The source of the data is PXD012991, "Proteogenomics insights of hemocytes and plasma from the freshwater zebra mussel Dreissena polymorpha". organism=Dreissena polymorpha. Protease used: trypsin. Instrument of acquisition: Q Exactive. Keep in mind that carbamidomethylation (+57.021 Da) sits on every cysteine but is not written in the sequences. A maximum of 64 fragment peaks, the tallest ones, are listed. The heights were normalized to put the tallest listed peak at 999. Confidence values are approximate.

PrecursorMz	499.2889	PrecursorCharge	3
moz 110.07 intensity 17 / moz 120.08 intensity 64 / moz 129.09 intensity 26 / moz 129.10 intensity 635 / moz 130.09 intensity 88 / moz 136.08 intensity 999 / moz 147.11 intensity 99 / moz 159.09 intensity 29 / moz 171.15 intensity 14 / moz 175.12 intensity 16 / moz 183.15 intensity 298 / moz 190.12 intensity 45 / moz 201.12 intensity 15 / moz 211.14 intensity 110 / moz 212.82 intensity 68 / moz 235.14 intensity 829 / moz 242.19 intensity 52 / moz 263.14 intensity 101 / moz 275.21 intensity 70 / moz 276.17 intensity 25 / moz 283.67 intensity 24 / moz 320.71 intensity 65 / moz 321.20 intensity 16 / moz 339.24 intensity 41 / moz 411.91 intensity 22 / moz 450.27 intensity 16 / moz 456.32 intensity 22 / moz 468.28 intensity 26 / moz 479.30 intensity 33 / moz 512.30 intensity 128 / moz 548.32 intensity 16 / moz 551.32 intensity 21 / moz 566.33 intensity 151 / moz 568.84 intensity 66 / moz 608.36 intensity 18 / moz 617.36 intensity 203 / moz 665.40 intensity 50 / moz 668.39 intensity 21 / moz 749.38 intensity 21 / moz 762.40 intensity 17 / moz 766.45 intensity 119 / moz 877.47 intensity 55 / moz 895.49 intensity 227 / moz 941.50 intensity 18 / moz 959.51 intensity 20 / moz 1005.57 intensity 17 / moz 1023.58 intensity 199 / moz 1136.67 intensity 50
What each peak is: y1 (147.11); y2 (275.21); y4 (479.30); y5 (566.33); y5^2+ (283.67); y6 (665.40); y7 (766.45); y8 (895.49); y9 (1023.58); y9^2+ (512.30); y10 (1136.67); y10^2+ (568.84); y11^2+ (617.36); y11^3+ (411.91); b2 (263.14); y1-H2O (129.10); y1-NH3 (130.09); y5-H2O (548.32); y8-H2O (877.47); y9-H2O (1005.57); y11-H2O^2+ (608.36); a2 (235.14); int. PL-CO (183.15); int. TV (201.12); int. PL (211.14); int. LK (242.19); int. FK (276.17); int. PLK (339.24); int. PLKE (468.28); int. PLKETV (668.39); imm. F (120.08); imm. Y (136.08)
Potential peptides:
1. YVPLKETVSGFKK (confident, 99%)
Formula: C71H114N16O19 | Explained intensity: 92% | Bonds covered: 10 of 12 | Measured neutral mass: 1494.845 Da | Order not fixed by the main ion series: Y1-V2, G10-F11